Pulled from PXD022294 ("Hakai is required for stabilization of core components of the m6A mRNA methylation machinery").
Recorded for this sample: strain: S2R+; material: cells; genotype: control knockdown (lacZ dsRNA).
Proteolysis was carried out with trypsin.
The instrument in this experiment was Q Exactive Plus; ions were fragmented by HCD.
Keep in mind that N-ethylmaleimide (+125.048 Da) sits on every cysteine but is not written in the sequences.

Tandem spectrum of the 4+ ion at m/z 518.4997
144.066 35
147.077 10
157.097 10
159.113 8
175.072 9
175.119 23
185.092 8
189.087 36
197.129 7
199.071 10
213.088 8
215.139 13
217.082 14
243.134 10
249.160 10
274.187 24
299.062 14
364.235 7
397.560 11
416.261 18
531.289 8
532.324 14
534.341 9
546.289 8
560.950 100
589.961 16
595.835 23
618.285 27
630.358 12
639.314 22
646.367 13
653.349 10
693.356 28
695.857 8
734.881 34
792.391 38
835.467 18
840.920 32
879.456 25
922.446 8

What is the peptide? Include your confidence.
DTSSPDYDERFKVDIQR
Est. probability: 99%

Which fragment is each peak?
147.077 int SS-CO, 157.097 int SP-CO, 175.072 int SS, 175.119 y1, 185.092 int SP, 189.087 a2, 199.071 b2-H2O, 213.088 int PD, 217.082 b2, 397.560 y9 3+, 416.261 y3, 531.289 y4, 560.950 y13 3+, 589.961 y14 3+, 595.835 y9 2+, 630.358 y5, 653.349 y10 2+, 734.881 y11 2+, 792.391 y12 2+, 840.920 y13 2+
Probably mixed in: LLHVAVSDVNDDVR, 3+, precursor 517.94. Ions: 274.187 y2, 364.235 b3, 534.341 b5, 618.285 y5, 835.467 b8